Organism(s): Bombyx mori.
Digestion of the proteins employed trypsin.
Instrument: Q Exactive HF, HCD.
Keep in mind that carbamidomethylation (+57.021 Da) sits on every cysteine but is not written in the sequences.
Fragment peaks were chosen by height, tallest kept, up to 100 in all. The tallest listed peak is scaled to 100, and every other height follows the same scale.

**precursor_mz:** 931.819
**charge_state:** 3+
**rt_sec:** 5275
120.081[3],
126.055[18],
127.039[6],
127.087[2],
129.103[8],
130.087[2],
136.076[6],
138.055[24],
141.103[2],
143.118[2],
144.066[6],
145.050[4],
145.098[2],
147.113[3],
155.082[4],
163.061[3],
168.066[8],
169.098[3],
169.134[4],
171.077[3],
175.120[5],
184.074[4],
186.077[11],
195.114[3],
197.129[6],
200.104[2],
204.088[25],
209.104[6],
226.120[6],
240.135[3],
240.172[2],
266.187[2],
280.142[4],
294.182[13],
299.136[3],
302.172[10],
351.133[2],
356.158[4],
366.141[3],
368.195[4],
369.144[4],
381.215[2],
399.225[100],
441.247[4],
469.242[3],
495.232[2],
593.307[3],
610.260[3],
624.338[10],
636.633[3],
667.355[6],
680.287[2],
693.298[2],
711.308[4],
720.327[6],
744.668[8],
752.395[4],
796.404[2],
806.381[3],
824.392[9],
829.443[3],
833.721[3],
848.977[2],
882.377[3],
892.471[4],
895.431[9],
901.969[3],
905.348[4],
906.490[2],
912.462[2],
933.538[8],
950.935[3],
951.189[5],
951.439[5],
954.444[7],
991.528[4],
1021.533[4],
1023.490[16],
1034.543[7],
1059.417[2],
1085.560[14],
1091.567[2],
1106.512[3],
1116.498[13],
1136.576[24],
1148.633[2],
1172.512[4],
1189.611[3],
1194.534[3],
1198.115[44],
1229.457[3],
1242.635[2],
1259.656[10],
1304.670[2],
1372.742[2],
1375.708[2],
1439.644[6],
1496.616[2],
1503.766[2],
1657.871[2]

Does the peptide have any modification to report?
No modifications to list.

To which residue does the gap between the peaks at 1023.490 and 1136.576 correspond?
The separation is 113.086, consistent with leucine or isoleucine (L/I) at residue mass 113.084.

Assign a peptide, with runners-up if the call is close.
{"AHASQDTLAQLPAAQGNKPAAQPQPPVS": "confident"}

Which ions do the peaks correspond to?
141.10: int. PA-CO | 169.10: int. PA | 169.13: int. PV-CO | 195.11: int. PP | 197.13: int. PV | 200.10: int. AQ | 209.10: b_2 | 226.12: int. QP | 240.14: int. PAA | 280.14: b_3 | 294.18: int. PPV | 302.17: y_3 | 356.16: b_7++ | 368.20: int. PAAQ | 381.22: y_4-H2O | 399.23: y_4 | 495.23: b_5 | 593.31: int. PAAQPQ | 610.26: b_6 | 624.34: y_6 | 693.30: b_7-H2O | 711.31: b_7 | 752.40: y_7 | 796.40: a_8 | 806.38: b_8-H2O | 824.39: b_8 | 829.44: y_17++ | 895.43: b_9 | 901.97: b_18++ | 991.53: y_10 | 1021.53: b_21++ | 1023.49: b_10 | 1085.56: b_22++ | 1136.58: b_11 | 1189.61: b_24-NH3++ | 1198.12: b_24++ | 1304.67: b_13 | 1375.71: b_14 | 1503.77: b_15 | 1657.87: y_17

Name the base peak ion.
It is y_4 at m/z 399.225: the last 4 residues (PPVS), charge 1+.

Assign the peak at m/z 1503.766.
That peak, m/z 1503.766, is b_15: the first 15 residues (AHASQDTLAQLPAAQ), charge 1+.

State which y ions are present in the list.
y3, y4, y6, y7, y10 and y17.